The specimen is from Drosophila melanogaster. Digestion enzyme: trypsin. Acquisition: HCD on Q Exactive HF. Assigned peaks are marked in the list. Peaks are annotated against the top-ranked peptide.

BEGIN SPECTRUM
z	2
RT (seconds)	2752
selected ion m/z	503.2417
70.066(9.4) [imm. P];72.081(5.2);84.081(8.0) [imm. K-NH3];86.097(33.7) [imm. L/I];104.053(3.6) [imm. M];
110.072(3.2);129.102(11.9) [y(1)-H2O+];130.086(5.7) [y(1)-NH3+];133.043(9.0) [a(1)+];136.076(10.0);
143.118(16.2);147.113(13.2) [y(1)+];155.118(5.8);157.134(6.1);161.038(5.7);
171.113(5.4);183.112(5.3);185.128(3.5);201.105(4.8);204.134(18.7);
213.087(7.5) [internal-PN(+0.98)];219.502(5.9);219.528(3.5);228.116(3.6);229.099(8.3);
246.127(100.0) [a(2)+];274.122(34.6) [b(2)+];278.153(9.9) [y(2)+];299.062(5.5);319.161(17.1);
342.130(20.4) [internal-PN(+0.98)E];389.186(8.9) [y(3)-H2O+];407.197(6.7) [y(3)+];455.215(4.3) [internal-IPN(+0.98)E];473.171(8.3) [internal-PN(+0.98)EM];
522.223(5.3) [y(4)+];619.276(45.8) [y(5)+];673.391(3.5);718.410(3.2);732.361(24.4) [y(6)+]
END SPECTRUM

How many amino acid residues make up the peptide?
The peptide has 8 residues.

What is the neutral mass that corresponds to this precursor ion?
Applying (m/z − 1.00728) × 2 yields 1004.469 Da.

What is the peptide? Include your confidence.
#1 C(+57.02)IIPN(+0.98)EMK (confidence 99%)

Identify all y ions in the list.
y1, y2, y3, y4, y5 and y6.